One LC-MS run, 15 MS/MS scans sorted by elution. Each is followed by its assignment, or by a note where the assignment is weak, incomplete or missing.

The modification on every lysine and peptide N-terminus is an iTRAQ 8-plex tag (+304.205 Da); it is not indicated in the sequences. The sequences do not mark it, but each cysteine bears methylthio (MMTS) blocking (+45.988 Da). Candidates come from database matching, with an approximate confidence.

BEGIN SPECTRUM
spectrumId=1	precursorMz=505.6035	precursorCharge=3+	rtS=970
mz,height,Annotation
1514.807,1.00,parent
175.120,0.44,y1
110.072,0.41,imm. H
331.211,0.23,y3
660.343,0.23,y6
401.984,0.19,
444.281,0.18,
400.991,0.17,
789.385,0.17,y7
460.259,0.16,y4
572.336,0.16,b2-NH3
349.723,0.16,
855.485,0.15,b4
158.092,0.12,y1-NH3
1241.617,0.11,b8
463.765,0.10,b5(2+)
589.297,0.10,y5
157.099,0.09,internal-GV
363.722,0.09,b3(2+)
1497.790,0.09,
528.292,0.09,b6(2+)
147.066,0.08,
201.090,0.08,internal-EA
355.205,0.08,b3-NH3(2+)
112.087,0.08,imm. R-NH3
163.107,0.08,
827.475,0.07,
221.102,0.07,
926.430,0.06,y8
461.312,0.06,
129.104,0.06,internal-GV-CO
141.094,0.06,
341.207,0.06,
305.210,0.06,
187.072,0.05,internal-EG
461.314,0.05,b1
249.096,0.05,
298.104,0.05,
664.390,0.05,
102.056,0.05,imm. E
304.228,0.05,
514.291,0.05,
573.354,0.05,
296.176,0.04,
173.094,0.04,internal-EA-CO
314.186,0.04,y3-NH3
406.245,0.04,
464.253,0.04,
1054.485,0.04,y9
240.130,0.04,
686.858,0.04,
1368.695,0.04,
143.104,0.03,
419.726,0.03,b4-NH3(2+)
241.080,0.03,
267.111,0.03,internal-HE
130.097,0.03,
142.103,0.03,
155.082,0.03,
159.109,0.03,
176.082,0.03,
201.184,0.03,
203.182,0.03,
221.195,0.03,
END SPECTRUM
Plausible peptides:
1) RQHEAEEGVR [secure, 99%]
Mods: only the fixed ones | Monoisotopic mass: 1513.7904 Da | Bonds covered: 9 of 9 | Residues the ladder does not order: none

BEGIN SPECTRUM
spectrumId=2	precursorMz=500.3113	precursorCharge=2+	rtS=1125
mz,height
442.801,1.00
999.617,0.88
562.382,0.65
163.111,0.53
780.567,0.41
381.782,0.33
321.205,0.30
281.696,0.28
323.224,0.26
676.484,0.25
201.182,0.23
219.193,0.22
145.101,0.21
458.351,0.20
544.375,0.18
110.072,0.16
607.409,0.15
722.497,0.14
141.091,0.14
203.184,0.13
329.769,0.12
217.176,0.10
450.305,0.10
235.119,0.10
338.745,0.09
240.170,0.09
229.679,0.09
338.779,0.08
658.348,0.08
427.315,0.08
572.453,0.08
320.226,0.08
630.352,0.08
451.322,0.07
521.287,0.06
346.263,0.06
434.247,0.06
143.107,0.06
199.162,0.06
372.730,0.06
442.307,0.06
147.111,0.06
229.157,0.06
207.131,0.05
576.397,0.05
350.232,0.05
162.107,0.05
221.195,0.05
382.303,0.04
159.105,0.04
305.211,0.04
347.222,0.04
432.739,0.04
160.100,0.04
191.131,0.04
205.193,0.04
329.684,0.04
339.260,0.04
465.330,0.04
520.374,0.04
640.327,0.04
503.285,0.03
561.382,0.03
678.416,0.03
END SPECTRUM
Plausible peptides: no peptide assigned

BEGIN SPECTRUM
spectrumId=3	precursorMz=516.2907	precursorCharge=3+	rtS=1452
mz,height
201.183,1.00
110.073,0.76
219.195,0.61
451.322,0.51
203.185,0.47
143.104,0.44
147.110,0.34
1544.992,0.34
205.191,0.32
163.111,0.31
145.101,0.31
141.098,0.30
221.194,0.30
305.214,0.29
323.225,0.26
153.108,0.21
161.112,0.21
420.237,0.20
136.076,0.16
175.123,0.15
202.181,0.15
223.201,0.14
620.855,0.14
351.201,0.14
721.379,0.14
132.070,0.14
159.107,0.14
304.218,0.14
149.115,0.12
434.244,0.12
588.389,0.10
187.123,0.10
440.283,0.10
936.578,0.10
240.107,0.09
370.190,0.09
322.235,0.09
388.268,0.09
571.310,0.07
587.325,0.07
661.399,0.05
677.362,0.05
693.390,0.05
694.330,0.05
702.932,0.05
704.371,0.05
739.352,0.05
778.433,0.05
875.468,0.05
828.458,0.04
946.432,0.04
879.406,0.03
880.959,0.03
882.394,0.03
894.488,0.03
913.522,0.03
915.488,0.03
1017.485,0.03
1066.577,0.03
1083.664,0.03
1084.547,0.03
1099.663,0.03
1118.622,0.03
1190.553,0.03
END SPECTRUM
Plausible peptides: unassigned

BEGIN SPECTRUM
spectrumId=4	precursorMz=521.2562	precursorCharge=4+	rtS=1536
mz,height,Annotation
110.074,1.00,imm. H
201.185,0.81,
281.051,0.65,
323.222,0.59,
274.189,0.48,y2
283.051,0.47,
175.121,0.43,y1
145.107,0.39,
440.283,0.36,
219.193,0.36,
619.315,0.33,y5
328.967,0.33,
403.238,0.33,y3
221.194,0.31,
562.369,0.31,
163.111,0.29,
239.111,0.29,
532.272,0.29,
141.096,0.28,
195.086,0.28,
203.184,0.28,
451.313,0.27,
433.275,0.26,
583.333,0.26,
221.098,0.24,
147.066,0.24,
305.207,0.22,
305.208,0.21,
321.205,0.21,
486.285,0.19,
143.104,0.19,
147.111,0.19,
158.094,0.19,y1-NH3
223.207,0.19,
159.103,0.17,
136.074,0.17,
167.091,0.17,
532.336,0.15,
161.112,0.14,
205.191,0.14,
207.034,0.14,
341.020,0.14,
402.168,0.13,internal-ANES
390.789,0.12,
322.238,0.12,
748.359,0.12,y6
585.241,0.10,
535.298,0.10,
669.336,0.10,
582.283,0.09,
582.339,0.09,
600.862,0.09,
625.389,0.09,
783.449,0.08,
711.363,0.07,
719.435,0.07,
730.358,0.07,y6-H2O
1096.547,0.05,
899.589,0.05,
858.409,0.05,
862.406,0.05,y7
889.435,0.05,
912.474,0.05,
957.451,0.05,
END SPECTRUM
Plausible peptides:
1) THYSNIEANESEEVR [probable, 90%]
Mods: only the fixed ones | Monoisotopic mass: 2080.9968 Da | Bonds covered: 6 of 14 | Residues the ladder does not order: T1-A8, S11-E12

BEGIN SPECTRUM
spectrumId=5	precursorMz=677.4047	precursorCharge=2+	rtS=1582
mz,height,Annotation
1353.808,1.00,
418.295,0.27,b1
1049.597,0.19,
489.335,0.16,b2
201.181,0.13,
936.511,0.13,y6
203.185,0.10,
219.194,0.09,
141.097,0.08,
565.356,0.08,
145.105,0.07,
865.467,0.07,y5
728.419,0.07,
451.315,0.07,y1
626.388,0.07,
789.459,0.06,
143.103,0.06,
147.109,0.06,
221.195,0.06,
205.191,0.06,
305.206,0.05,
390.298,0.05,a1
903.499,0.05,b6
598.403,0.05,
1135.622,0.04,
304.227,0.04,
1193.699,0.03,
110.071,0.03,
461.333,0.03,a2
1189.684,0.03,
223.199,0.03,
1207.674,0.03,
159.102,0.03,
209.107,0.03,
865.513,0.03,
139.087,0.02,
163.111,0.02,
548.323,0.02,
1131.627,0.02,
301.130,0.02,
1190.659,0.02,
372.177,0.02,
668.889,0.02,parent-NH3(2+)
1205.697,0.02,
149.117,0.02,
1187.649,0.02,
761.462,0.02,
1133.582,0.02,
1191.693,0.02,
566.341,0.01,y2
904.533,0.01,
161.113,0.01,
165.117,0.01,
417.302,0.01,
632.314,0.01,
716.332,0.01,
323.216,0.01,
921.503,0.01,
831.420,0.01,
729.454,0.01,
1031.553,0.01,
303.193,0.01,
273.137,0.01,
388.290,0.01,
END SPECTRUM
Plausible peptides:
1) LANNADK [outside chance, 30%]
2) something unlisted [favoured, 70%]

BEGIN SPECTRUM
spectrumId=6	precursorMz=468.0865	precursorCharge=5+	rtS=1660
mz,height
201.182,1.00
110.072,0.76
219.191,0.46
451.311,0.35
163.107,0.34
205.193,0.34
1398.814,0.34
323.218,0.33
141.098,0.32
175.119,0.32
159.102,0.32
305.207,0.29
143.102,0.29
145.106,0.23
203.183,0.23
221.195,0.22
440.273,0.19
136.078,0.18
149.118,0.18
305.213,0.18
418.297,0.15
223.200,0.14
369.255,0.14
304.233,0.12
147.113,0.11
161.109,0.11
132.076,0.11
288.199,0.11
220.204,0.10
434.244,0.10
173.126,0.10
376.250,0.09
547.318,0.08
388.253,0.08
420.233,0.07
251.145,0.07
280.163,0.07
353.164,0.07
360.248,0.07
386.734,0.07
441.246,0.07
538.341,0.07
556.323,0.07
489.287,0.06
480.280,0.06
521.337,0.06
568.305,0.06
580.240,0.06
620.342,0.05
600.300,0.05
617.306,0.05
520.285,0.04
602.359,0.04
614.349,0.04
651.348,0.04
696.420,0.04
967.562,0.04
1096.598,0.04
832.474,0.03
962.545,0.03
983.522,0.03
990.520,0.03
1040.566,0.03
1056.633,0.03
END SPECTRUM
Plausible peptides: no peptide assigned

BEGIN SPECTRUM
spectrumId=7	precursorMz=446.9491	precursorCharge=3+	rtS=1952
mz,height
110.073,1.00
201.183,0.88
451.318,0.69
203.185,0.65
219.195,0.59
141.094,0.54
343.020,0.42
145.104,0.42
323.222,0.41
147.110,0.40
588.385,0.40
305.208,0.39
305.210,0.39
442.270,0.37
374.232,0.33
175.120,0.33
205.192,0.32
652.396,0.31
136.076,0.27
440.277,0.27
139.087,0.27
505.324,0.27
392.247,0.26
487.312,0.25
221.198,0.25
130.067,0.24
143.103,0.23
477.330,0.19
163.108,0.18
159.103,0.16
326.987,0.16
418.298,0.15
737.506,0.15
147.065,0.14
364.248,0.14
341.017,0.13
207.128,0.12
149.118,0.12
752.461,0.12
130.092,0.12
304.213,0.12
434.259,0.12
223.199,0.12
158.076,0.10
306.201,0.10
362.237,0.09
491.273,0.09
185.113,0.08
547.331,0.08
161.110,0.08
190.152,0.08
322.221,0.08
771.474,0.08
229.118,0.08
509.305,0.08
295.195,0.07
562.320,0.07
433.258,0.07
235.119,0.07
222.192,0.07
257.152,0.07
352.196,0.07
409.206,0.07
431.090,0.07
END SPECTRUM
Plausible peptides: unknown

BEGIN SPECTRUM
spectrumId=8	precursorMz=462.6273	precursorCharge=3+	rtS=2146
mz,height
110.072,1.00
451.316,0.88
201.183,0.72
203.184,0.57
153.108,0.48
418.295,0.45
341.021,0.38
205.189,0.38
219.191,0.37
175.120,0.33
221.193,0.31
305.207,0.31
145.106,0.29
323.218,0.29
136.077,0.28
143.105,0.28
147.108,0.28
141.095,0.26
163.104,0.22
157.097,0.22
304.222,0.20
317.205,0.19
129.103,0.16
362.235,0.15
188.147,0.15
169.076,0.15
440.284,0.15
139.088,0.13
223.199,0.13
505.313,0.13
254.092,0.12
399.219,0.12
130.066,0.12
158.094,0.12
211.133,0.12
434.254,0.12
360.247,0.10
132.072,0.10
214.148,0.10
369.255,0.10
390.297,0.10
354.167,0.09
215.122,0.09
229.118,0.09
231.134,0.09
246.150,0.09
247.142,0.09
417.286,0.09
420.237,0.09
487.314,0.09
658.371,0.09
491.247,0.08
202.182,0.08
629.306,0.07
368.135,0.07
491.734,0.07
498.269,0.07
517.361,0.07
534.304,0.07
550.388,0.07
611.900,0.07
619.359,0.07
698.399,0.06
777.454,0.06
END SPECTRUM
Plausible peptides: no reliable match

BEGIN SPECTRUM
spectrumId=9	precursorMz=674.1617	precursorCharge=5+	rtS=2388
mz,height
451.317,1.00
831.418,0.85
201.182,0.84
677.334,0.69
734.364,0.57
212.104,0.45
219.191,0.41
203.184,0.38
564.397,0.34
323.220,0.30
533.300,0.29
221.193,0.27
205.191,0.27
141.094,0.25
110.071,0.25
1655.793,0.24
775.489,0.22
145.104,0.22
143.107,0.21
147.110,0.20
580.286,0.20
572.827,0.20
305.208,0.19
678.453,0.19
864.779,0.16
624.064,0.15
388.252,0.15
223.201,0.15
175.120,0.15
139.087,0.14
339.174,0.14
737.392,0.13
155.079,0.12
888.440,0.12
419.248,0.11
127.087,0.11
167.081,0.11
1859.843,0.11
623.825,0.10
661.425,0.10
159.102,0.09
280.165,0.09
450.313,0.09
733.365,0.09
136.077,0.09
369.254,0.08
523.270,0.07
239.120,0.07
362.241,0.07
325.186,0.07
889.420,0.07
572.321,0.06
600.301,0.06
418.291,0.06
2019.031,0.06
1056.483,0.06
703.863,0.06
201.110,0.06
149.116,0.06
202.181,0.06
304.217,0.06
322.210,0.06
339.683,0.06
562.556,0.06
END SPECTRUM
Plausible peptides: unidentified

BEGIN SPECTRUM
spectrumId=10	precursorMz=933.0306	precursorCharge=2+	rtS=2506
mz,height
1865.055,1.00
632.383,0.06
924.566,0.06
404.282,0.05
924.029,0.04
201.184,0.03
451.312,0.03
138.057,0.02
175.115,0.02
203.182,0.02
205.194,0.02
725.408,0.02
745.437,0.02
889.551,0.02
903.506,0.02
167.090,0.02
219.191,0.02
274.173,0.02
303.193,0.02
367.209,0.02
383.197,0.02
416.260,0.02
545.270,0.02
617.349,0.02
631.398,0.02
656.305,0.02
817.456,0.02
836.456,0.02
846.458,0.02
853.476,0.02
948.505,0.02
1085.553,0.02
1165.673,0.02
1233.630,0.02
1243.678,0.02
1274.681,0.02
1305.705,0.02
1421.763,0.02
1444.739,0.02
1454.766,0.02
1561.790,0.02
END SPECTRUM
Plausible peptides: no confident match

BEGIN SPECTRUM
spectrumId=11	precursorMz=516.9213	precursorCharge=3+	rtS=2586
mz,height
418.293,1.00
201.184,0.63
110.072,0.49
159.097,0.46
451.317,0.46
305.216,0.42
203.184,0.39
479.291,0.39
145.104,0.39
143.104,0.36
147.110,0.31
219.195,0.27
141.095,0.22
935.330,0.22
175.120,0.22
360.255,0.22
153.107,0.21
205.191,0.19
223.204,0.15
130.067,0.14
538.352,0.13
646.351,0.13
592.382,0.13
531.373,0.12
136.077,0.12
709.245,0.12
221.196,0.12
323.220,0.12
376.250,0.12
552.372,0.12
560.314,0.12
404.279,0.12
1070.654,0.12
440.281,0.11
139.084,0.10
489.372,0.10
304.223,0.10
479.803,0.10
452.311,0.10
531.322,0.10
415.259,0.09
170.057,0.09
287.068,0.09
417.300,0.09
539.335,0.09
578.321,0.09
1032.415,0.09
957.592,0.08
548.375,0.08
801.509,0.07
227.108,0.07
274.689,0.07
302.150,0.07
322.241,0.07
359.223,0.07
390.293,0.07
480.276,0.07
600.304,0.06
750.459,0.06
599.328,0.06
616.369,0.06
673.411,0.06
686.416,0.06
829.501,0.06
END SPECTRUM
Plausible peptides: unidentified

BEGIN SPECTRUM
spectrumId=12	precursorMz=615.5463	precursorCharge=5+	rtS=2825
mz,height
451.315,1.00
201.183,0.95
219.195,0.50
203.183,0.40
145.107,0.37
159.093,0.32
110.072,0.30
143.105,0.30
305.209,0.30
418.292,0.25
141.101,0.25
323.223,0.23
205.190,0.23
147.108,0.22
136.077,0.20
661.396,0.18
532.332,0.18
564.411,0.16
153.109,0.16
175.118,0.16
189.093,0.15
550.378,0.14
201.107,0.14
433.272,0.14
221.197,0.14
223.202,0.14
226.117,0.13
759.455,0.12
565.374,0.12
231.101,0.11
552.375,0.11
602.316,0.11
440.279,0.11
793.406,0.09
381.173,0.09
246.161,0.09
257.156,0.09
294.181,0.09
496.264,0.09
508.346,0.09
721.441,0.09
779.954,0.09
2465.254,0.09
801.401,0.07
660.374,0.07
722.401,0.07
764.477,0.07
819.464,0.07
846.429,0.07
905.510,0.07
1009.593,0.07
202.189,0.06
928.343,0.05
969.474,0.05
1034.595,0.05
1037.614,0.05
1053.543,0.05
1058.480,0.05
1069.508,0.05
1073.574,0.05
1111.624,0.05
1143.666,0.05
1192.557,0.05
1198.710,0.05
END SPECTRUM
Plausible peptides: not identified

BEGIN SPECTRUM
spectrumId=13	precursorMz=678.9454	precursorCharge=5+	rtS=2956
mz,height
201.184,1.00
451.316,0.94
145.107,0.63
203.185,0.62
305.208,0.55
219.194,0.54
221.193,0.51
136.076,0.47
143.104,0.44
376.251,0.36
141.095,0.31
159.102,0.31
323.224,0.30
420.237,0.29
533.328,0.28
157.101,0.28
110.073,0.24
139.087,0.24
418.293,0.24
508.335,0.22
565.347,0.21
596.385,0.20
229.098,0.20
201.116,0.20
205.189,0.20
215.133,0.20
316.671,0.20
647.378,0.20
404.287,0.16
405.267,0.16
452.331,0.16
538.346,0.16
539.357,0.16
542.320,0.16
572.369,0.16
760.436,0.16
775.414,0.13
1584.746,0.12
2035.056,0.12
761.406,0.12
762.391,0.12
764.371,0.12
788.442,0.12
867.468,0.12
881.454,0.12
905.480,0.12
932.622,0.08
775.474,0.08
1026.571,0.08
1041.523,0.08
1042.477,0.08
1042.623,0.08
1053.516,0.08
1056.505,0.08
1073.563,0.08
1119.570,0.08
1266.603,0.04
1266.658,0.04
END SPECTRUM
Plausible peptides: unknown

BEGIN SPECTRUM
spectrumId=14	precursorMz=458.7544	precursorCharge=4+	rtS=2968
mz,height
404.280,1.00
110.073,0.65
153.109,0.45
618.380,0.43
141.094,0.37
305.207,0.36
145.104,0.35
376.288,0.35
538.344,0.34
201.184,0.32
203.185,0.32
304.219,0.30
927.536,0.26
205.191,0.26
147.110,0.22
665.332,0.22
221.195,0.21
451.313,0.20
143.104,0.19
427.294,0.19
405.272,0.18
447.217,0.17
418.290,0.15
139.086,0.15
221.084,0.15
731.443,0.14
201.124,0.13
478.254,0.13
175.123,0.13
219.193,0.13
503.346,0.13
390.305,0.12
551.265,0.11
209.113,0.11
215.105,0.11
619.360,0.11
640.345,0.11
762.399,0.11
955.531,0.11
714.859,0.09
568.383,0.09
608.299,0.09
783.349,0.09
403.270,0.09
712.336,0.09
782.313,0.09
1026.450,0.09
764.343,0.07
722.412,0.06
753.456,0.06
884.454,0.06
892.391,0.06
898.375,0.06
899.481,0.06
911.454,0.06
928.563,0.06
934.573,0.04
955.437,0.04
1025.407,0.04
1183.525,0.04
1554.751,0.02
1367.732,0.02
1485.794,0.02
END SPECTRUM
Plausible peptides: none found

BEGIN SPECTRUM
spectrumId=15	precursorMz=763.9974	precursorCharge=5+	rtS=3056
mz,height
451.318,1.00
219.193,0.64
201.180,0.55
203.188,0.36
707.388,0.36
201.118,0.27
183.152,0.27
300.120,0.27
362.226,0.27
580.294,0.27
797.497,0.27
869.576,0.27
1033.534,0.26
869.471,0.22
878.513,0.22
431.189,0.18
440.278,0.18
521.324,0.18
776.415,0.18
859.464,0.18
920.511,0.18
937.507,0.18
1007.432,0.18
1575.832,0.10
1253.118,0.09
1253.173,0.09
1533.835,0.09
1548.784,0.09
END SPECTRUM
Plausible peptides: no confident match

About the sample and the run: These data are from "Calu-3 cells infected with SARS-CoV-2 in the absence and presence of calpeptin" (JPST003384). Organism of origin: Homo sapiens. Experimental condition: strain: Calu-3; material: cells. The proteins were cleaved with trypsin. Mass spectrometer used: TripleTOF 5600.